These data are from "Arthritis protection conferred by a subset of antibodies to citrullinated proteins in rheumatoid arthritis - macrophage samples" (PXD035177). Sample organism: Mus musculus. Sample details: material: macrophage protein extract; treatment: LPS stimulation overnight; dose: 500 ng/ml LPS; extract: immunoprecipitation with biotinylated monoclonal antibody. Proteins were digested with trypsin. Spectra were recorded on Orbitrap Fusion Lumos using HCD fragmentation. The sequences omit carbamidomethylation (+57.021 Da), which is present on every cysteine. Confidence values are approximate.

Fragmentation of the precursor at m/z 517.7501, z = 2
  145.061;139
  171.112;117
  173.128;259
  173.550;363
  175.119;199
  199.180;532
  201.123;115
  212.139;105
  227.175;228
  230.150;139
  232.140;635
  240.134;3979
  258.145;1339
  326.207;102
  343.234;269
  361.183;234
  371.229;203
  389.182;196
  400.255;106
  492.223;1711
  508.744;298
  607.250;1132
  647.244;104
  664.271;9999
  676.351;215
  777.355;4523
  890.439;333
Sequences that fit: {"GSLLGDMEGR": "near certain"}
PTMs: none
Mass error: -0.6 ppm
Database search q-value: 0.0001
Protein match: E3 ubiquitin-protein ligase RNF213 (Rnf213, E9Q555)
Residues: 928-937
Neutral mass: 1033.486 Da
Identified fragments: y1+ = 175.119, y2+ = 232.140, y3+ = 361.183, y4+ = 492.223, y5+ = 607.250, y6+ = 664.271, y7+ = 777.355, y7++ = 389.182, y8+ = 890.439, b2+ = 145.061, b3+ = 258.145, b4+ = 371.229, y6-NH3+ = 647.244, b3-H2O+ = 240.134, a3+ = 230.150, a4+ = 343.234, parent-H2O++ = 508.744, int LG = 171.112, int SL-CO = 173.128, int LL-CO = 199.180, int SL = 201.123, int LL = 227.175